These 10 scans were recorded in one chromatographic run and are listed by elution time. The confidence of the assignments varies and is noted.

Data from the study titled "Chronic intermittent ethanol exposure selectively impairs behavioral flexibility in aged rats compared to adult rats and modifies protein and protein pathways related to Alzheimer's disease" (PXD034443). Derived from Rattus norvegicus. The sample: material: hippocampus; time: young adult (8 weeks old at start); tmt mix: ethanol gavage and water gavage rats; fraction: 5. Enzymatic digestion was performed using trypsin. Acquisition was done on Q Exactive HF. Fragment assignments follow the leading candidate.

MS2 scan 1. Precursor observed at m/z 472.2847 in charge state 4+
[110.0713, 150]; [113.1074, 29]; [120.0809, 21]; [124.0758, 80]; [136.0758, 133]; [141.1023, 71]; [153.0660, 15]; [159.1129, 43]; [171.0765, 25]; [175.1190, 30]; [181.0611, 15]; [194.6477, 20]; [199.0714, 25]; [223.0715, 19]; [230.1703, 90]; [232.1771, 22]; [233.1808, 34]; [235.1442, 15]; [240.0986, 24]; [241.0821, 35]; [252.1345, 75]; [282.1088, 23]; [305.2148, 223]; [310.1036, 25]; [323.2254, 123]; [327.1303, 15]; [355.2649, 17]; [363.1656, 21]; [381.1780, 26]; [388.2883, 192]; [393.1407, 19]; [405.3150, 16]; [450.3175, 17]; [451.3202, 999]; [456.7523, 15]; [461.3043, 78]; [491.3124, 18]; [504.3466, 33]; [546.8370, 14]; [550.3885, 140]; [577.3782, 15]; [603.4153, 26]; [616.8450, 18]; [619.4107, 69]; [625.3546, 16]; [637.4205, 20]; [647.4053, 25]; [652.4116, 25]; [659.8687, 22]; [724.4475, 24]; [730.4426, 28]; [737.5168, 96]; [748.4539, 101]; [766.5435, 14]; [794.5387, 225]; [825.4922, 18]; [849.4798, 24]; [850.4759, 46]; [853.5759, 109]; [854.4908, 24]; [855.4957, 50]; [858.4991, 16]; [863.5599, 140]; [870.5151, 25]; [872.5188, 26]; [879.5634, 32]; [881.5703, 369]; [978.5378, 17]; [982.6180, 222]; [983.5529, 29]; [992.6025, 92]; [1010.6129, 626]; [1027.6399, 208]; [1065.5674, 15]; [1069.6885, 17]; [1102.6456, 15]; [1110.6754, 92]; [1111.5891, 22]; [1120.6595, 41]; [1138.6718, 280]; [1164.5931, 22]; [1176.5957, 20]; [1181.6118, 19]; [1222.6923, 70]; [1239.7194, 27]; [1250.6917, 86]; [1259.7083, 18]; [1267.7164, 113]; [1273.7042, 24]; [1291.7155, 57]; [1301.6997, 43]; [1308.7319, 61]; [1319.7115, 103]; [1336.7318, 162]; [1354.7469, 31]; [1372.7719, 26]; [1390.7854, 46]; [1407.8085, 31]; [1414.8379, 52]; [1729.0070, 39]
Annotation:
- 451.3202: y1
- 550.3885: y2
- 637.4205: y3
- 748.4539: y4
- 737.5168: b1
- 794.5387: b2
- 881.5703: b3
- 1010.6129: b4
- 1138.6718: b5
- 625.3546: b6²⁺
- 1336.7318: b7
- 619.4107: y3-H2O
- 730.4426: y4-H2O
- 858.4991: y5-H2O
- 863.5599: b3-H2O
- 992.6025: b4-H2O
- 1120.6595: b5-H2O
- 616.8450: b6-NH3²⁺
- 1319.7115: b7-NH3
- 659.8687: b7-H2O²⁺
- 766.5435: a2
- 853.5759: a3
- 982.6180: a4
- 1110.6754: a5
- 1308.7319: a7
- 171.0765: int(E[-18.0106]S-CO)
- 181.0611: int(E[-18.0106]S-H2O)
- 199.0714: int(E[-18.0106]S)
- 240.0986: int(QE[-18.0106])
- 327.1303: int(QE[-18.0106]S)
- 305.2148: intact tag
Possible identities:
1. [+304.2071]-K[+304.2071]GSEQE[-18.0106]SVK[+304.2071] | about even
2. [+304.2071]-K[+304.2071]GSEQES[-18.0106]VK[+304.2071] | less likely
Species: Rattus norvegicus

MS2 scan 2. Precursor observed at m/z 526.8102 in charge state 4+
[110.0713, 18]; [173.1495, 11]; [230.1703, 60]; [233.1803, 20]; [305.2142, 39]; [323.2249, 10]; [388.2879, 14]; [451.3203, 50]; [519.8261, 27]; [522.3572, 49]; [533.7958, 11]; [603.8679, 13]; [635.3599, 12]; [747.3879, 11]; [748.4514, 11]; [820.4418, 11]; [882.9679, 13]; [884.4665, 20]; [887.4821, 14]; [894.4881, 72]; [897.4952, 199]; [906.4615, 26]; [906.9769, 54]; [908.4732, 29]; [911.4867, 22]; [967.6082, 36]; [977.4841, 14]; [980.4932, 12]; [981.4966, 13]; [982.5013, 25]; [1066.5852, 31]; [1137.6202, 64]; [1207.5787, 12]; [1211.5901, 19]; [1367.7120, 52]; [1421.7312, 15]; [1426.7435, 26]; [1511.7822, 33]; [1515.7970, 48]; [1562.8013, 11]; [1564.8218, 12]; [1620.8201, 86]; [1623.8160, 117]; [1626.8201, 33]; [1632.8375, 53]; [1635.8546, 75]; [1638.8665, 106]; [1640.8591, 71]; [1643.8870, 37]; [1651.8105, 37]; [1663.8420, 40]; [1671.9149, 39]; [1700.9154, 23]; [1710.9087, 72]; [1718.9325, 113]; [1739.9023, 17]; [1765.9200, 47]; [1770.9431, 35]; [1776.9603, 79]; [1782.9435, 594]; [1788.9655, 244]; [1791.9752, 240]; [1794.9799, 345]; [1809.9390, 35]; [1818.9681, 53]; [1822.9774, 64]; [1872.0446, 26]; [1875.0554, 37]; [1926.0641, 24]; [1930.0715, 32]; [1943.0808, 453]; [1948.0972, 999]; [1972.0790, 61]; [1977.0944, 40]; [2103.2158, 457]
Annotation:
- 451.3203: y1
- 522.3572: y2
- 1066.5852: y8
- 533.7958: y8²⁺
- 1137.6202: y9
- 1367.7120: y11
- 967.6082: b3
- 519.8261: b4²⁺
- 603.8679: b6²⁺
- 305.2142: intact tag
Possible identities:
1. [+304.2071]-K[+304.2071]TEAPAAGPEAK[+304.2071] with a sodium ion in place of a proton (+21.982 Da) (unlocalised) | about even

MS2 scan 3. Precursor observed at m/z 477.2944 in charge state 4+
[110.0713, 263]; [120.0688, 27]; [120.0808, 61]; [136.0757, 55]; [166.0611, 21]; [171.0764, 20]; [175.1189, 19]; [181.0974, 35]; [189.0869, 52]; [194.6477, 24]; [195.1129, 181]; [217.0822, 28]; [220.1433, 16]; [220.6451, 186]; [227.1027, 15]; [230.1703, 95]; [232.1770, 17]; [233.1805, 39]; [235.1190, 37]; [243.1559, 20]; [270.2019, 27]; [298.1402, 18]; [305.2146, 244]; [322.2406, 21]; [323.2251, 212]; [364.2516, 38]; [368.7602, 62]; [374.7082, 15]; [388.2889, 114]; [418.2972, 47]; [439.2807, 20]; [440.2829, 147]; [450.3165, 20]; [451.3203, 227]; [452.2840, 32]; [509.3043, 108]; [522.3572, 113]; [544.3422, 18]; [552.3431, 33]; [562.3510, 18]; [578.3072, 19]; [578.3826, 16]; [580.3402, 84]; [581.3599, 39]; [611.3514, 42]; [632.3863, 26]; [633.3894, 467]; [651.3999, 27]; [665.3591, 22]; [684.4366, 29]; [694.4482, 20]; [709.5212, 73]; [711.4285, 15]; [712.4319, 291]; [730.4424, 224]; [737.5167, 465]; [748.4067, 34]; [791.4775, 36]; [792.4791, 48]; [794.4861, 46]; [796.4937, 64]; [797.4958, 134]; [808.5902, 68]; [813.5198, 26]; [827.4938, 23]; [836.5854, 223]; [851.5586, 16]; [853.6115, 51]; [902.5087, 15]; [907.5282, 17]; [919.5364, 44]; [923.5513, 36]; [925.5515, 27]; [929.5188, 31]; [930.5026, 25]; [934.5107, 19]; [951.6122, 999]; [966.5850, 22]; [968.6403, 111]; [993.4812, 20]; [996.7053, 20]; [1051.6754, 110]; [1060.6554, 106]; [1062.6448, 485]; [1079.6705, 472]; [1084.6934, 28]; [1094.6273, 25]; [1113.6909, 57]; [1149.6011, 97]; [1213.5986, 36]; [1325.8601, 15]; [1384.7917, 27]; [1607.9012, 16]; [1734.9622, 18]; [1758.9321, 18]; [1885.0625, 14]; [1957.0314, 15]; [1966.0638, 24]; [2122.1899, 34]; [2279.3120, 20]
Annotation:
- 451.3203: y1
- 522.3572: y2
- 633.3894: y3
- 730.4424: y4
- 827.4938: y5
- 737.5167: b1
- 836.5854: b2
- 951.6122: b3
- 1079.6705: b4
- 712.4319: y4-H2O
- 1062.6448: b4-NH3
- 709.5212: a1
- 808.5902: a2
- 1051.6754: a4
- 195.1129: int(PP)
- 305.2146: intact tag
Possible identities:
1. [+304.2071]-K[+304.2071]VDQPPE[-18.0106]AK[+304.2071] | more likely than not

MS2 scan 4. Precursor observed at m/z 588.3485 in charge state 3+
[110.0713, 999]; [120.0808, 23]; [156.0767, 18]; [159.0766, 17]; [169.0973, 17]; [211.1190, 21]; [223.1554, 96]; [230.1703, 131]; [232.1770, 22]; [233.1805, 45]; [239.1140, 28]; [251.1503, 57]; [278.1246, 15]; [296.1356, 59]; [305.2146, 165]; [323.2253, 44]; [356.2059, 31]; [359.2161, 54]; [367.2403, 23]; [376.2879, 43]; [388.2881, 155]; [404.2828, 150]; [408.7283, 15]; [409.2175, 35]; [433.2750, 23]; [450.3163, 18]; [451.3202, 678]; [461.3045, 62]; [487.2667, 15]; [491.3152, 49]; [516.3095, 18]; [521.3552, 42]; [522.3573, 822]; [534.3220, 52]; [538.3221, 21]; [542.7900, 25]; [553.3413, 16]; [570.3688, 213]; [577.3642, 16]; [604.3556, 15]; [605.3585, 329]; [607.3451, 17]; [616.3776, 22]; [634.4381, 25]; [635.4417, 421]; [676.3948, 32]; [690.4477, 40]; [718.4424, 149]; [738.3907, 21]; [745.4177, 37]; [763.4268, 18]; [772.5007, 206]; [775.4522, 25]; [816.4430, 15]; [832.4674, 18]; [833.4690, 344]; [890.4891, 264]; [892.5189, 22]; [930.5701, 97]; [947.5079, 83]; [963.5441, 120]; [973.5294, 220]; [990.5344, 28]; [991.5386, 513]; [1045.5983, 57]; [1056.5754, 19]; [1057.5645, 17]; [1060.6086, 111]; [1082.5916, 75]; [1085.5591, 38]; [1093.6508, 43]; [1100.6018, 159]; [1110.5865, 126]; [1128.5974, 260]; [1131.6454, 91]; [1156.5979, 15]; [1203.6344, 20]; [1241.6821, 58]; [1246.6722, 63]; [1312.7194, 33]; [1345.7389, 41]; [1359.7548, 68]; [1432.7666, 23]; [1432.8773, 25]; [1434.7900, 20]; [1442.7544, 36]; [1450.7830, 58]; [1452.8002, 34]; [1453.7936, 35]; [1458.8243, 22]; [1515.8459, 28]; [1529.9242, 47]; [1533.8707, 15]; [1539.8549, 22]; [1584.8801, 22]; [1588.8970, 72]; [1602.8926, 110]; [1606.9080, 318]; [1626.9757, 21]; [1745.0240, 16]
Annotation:
- 451.3202: y1
- 522.3573: y2
- 635.4417: y3
- 772.5007: y4
- 930.5701: y6
- 1045.5983: y7
- 1359.7548: y10
- 404.2828: b1
- 491.3152: b2
- 605.3585: b3
- 718.4424: b4
- 833.4690: b5
- 890.4891: b6
- 991.5386: b7
- 1128.5974: b8
- 1241.6821: b9
- 1312.7194: b10
- 816.4430: b5-NH3
- 973.5294: b7-H2O
- 1110.5865: b8-H2O
- 376.2879: a1
- 577.3642: a3
- 690.4477: a4
- 963.5441: a7
- 1100.6018: a8
- 159.0766: int(GT)
- 211.1190: int(TH-CO)
- 223.1554: int(HI-CO)
- 239.1140: int(TH)
- 251.1503: int(HI)
- 278.1246: int(GTH-H2O)
- 296.1356: int(GTH)
- 409.2175: int(GTHI)
- 110.0713: immonium H
- 305.2146: intact tag
Possible identities:
1. [+304.2071]-VSNIDGTHIAK[+304.2071] | almost certain
PTMs: a TMTpro tag on the N-terminus and a TMTpro tag on K11 | Chemical formula: C65[13C]14H133N17[15N]4O23 | Precursor mass error: +0.1 ppm | Share of listed intensity explained: 70% | Backbone bonds with an ion: 10 of 10 | Species: Rattus norvegicus | Termini: one end was not made by the enzyme

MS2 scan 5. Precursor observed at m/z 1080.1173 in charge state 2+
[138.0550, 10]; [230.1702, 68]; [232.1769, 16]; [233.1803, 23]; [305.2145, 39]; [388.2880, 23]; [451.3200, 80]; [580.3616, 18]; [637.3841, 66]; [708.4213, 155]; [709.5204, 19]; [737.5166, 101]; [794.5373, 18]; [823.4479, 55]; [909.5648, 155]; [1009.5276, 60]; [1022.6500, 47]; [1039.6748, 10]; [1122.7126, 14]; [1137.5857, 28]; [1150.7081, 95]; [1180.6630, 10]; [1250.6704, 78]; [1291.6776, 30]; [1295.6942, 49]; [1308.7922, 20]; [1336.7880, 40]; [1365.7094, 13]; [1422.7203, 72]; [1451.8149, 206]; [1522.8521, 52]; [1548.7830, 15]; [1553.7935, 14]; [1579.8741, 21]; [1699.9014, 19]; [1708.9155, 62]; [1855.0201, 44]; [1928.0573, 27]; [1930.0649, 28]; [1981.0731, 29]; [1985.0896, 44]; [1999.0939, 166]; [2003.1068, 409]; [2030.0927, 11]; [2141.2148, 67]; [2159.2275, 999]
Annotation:
- 451.3200: y1
- 580.3616: y2
- 637.3841: y3
- 708.4213: y4
- 823.4479: y5
- 1009.5276: y6
- 1137.5857: y7
- 1250.6704: y8
- 1365.7094: y9
- 1422.7203: y10
- 737.5166: b1
- 794.5373: b2
- 909.5648: b3
- 1022.6500: b4
- 1150.7081: b5
- 1336.7880: b6
- 1451.8149: b7
- 1522.8521: b8
- 1579.8741: b9
- 1708.9155: b10
- 709.5204: a1
- 1122.7126: a5
- 1308.7922: a6
- 2159.2275: prec
- 305.2145: intact tag
Possible identities:
1. [+304.2071]-K[+304.2071]GDLQWN[+0.9840]AGEK[+304.2071] | almost certain
PTMs: a TMTpro tag on the N-terminus, a TMTpro tag on K1, deamidation on N7 and a TMTpro tag on K11 | Chemical formula: C78[13C]21H158N18[15N]6O28 | Precursor mass error: -0.2 ppm | Share of listed intensity explained: 69% | Backbone bonds with an ion: 10 of 10 | Species: Rattus norvegicus

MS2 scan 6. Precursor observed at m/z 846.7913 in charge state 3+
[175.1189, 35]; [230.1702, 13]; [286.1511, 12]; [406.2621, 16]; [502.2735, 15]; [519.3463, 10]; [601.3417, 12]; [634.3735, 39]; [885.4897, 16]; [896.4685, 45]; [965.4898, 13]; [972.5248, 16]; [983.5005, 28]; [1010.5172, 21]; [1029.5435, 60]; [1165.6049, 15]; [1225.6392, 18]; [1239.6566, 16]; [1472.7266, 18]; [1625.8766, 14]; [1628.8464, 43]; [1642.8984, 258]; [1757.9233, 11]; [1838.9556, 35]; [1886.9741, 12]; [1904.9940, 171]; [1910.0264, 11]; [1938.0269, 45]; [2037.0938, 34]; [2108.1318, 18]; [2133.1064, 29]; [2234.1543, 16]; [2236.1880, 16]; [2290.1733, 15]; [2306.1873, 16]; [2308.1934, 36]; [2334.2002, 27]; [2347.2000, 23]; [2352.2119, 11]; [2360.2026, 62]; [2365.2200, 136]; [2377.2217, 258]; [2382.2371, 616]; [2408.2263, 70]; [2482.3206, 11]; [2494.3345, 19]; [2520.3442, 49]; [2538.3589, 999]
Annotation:
- 175.1189: y1
- 502.2735: y4
- 601.3417: y5
- 885.4897: y8
- 972.5248: y9
- 1029.5435: y10
- 1642.8984: y16
- 1757.9233: y17
- 1904.9940: y18
- 1010.5172: y19²⁺
- 2133.1064: y20
- 406.2621: b1
- 519.3463: b2
- 634.3735: b3
- 896.4685: b5
- 983.5005: b6
- 1838.9556: b15
- 1938.0269: b16
- 2037.0938: b17
- 2108.1318: b18
- 2236.1880: b19
- 286.1511: y2-NH3
- 1239.6566: y12-NH3
- 1625.8766: y16-NH3
- 1886.9741: y18-H2O
- 965.4898: b6-H2O
- 1165.6049: b8-H2O
- 1910.0264: a16
- 2538.3589: prec
Possible identities:
1. [+304.2071]-TIDFDSLSVGR[+14.0157]GSGQVVAQQR | highly likely
PTMs: a TMTpro tag on the N-terminus and methylation on R11 | Chemical formula: C102[13C]7H181N31[15N]2O36 | Precursor mass error: -0.1 ppm | Share of listed intensity explained: 58% | Backbone bonds with an ion: 15 of 20 | Species: Rattus norvegicus

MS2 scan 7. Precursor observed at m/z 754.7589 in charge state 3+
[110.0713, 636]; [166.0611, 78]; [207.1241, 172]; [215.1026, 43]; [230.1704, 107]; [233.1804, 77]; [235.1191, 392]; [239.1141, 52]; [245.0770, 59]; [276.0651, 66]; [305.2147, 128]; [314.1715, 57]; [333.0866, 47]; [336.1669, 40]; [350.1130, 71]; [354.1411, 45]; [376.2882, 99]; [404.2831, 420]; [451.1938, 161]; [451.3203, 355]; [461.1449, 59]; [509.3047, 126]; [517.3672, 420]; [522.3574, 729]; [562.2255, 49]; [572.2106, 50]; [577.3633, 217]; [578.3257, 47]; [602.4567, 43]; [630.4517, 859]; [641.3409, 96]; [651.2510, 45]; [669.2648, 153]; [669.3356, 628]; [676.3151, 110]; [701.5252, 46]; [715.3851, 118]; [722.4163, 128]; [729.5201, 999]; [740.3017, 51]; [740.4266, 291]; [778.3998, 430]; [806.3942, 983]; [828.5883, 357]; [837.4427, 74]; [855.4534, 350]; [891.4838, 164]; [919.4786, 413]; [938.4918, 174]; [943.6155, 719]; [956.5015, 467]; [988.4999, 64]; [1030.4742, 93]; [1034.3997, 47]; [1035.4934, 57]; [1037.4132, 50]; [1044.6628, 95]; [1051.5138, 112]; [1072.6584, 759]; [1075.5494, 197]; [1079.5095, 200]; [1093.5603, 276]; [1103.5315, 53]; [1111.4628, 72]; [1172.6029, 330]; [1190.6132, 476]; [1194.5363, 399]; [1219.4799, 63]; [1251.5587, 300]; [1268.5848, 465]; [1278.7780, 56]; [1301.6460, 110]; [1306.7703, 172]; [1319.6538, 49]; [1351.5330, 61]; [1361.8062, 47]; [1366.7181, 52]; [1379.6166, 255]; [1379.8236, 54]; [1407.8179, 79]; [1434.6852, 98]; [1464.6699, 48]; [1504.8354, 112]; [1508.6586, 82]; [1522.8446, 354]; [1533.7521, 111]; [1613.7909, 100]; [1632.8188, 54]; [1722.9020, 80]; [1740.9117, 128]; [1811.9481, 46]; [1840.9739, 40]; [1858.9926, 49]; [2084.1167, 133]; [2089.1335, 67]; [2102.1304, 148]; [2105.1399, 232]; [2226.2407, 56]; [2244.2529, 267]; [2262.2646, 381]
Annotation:
- 451.3203: y1
- 522.3574: y2
- 740.4266: y3
- 855.4534: y4
- 956.5015: y5
- 1093.5603: y6
- 1190.6132: y7
- 1319.6538: y8
- 1434.6852: y9
- 1533.7521: y10
- 1632.8188: y11
- 1858.9926: y13
- 404.2831: b1
- 517.3672: b2
- 630.4517: b3
- 729.5201: b4
- 828.5883: b5
- 943.6155: b6
- 1072.6584: b7
- 1306.7703: b9
- 1407.8179: b10
- 1522.8446: b11
- 1740.9117: b12
- 1811.9481: b13
- 722.4163: y3-H2O
- 837.4427: y4-H2O
- 938.4918: y5-H2O
- 1075.5494: y6-H2O
- 1172.6029: y7-H2O
- 1301.6460: y8-H2O
- 1840.9739: y13-H2O
- 1504.8354: b11-H2O
- 1722.9020: b12-H2O
- 376.2882: a1
- 602.4567: a3
- 701.5252: a4
- 1044.6628: a7
- 1278.7780: a9
- 1379.8236: a10
- 2262.2646: prec
- 207.1241: int(PH-CO)
- 215.1026: int(VD)
- 235.1191: int(PH)
- 239.1141: int(HT)
- 245.0770: int(DE)
- 314.1715: int(VVD)
- 336.1669: int(PHT)
- 354.1411: int(HTD)
- 451.1938: int(PHTD)
- 572.2106: int(HTDW[+31.9898])
- 669.2648: int(PHTDW[+31.9898])
- 740.3017: int(PHTDW[+31.9898]A)
- 110.0713: immonium H
- 305.2147: intact tag
Possible identities:
1. [+304.2071]-VLLVVDEPHTDW[+31.9898]AK[+304.2071] | highly likely
PTMs: a TMTpro tag on the N-terminus, dioxidation on W12 and a TMTpro tag on K14 | Chemical formula: C91[13C]14H166N20[15N]4O30 | Precursor mass error: -0.2 ppm | Share of listed intensity explained: 63% | Backbone bonds with an ion: 13 of 13 | Species: Rattus norvegicus

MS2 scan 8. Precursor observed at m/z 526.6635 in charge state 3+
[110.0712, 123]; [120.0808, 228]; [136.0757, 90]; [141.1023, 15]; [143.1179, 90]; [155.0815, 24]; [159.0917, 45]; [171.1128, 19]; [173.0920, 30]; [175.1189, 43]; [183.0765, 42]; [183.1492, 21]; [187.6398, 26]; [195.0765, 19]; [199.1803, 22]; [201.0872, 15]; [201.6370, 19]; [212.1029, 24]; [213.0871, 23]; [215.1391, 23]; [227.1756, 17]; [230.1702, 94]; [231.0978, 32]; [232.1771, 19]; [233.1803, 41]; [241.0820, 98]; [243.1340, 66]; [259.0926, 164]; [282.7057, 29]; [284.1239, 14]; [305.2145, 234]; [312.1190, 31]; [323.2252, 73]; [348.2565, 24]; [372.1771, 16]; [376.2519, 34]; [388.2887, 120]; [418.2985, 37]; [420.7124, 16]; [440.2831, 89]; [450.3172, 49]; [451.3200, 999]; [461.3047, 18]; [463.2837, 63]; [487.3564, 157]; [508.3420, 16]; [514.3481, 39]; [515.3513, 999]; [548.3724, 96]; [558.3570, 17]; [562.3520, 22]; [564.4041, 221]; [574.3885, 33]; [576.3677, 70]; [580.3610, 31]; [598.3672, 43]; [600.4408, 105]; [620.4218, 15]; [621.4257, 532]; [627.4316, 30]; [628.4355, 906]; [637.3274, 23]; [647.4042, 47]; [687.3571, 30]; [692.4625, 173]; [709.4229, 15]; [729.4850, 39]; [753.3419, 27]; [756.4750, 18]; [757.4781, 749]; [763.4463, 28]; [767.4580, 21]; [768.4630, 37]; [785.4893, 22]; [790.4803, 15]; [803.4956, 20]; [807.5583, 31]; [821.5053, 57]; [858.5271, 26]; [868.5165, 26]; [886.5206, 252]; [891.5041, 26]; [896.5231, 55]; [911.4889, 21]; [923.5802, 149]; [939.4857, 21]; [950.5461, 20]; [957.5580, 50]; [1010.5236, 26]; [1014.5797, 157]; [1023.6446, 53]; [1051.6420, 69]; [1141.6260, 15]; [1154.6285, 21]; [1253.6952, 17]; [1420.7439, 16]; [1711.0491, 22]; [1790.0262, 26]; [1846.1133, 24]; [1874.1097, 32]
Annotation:
- 451.3200: y1
- 564.4041: y2
- 282.7057: y2²⁺
- 621.4257: y3
- 692.4625: y4
- 821.5053: y5
- 950.5461: y6
- 515.3513: b2
- 628.4355: b3
- 757.4781: b4
- 886.5206: b5
- 957.5580: b6
- 1014.5797: b7
- 803.4956: y5-H2O
- 868.5165: b5-H2O
- 487.3564: a2
- 600.4408: a3
- 729.4850: a4
- 858.5271: a5
- 143.1179: int(GL-CO)
- 171.1128: int(GL)
- 173.0920: int(EA-CO)
- 183.0765: int(EA-H2O)
- 199.1803: int(LI-CO)
- 201.0872: int(EA)
- 215.1391: int(IE-CO)
- 227.1756: int(LI)
- 231.0978: int(EE-CO)
- 241.0820: int(EE-H2O)
- 243.1340: int(IE)
- 259.0926: int(EE)
- 372.1771: int(IEE)
- 305.2145: intact tag
Possible identities:
1. [+304.2071]-PLIEEAGLK[+304.2071] | almost certain
PTMs: a TMTpro tag on the N-terminus and a TMTpro tag on K9 | Chemical formula: C60[13C]14H126N12[15N]4O20 | Precursor mass error: +0.1 ppm | Share of listed intensity explained: 70% | Backbone bonds with an ion: 7 of 8

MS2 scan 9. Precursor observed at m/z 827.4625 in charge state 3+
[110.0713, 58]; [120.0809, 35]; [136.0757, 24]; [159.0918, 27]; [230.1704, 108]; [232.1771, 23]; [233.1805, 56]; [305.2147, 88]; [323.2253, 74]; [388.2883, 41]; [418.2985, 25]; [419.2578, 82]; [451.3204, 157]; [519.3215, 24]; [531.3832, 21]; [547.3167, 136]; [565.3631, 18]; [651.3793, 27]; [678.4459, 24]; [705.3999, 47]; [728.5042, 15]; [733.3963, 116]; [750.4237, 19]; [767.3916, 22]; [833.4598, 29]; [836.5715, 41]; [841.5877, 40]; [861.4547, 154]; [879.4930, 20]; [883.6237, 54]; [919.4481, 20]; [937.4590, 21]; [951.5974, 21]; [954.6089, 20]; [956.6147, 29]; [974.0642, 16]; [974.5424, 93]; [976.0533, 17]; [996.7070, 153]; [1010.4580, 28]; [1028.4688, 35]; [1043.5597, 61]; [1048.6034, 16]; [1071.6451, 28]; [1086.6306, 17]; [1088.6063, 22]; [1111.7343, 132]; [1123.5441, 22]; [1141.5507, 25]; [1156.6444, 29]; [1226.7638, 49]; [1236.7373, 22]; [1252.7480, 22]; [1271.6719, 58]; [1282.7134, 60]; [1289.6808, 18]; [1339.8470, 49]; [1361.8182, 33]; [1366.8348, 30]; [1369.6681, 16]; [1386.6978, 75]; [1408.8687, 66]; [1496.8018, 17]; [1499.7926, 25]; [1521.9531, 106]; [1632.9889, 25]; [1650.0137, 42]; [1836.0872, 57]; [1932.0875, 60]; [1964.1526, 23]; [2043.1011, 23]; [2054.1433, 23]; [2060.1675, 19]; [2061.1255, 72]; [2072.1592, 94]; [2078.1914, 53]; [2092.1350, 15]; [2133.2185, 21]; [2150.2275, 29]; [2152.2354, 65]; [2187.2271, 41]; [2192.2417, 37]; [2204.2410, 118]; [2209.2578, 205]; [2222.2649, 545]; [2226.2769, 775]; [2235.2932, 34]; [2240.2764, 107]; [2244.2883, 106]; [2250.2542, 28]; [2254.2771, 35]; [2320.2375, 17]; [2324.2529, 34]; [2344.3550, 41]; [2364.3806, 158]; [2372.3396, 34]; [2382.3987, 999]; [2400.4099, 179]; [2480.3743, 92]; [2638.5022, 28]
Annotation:
- 451.3204: y1
- 883.6237: y2
- 996.7070: y3
- 1111.7343: y4
- 1226.7638: y5
- 1339.8470: y6
- 419.2578: b1
- 547.3167: b2
- 733.3963: b3
- 861.4547: b4
- 974.5424: b5
- 1408.8687: y7-H3PO4
- 1521.9531: y8-H3PO4
- 1650.0137: y9-H3PO4
- 1836.0872: y10-H3PO4
- 1964.1526: y11-H3PO4
- 1043.5597: b6-H3PO4
- 1156.6444: b7-H3PO4
- 1271.6719: b8-H3PO4
- 1386.6978: b9-H3PO4
- 1499.7926: b10-H3PO4
- 1932.0875: b11-H3PO4
- 519.3215: a2
- 705.3999: a3
- 833.4598: a4
- 2480.3743: prec
- 159.0918: immonium W
- 305.2147: intact tag
Possible identities:
1. [+304.2071]-NQWQLS[+79.9663]LDDLK[+304.2071]K[+304.2071] | almost certain
PTMs: a TMTpro tag on the N-terminus, phosphorylation on S6, a TMTpro tag on K11 and a TMTpro tag on K12 | Chemical formula: C90[13C]21H182N21[15N]6O33P | Precursor mass error: -0.0 ppm | Share of listed intensity explained: 29% | Backbone bonds with an ion: 11 of 11 | Species: Rattus norvegicus

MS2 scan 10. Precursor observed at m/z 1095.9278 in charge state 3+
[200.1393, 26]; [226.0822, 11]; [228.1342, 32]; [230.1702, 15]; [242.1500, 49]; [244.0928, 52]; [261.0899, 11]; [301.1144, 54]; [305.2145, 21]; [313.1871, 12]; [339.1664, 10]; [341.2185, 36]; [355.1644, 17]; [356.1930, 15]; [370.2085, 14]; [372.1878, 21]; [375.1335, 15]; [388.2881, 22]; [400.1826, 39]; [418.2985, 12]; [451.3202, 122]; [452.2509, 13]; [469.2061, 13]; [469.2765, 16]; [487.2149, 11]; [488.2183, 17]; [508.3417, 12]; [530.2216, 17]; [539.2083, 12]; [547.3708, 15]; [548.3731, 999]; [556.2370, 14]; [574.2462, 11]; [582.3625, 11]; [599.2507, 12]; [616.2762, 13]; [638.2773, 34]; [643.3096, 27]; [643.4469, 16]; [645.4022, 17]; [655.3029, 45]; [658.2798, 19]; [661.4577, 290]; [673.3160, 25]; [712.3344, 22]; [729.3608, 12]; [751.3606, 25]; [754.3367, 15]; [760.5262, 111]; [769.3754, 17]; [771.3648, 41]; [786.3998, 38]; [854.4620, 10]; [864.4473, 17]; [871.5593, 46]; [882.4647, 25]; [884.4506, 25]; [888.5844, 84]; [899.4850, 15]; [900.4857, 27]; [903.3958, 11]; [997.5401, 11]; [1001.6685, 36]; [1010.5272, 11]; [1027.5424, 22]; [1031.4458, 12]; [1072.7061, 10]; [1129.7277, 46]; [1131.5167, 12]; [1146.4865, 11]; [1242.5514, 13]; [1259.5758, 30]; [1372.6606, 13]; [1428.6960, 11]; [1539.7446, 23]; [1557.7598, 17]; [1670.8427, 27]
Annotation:
- 451.3202: y1
- 548.3731: y2
- 661.4577: y3
- 760.5262: y4
- 888.5844: y5
- 1001.6685: y6
- 1072.7061: y7
- 1129.7277: y8
- 244.0928: b2
- 301.1144: b3
- 400.1826: b4
- 487.2149: b5
- 574.2462: b6
- 673.3160: b7
- 786.3998: b8
- 899.4850: b9
- 1027.5424: b11
- 1428.6960: b15
- 643.4469: y3-H2O
- 871.5593: y5-NH3
- 226.0822: b2-H2O
- 469.2061: b5-H2O
- 556.2370: b6-H2O
- 655.3029: b7-H2O
- 769.3754: b8-NH3
- 882.4647: b9-NH3
- 372.1878: a4
- 200.1393: int(NI-CO)
- 228.1342: int(NI)
- 242.1500: int(QL)
- 261.0899: int(ME)
- 313.1871: int(AIQ)
- 341.2185: int(IQV)
- 356.1930: int(NIGA)
- 370.2085: int(GAIQ)
- 375.1335: int(MEN)
- 488.2183: int(LMEN)
- 305.2145: intact tag
Possible identities:
1. NEGVSSVLLGASNAEQLMENIGAIQVLPK[+304.2071] | almost certain
PTMs: a TMTpro tag on K29 | Chemical formula: C136[13C]7H242N36[15N]2O47S | Precursor mass error: +0.1 ppm | Share of listed intensity explained: 78% | Backbone bonds with an ion: 18 of 28 | Species: Rattus norvegicus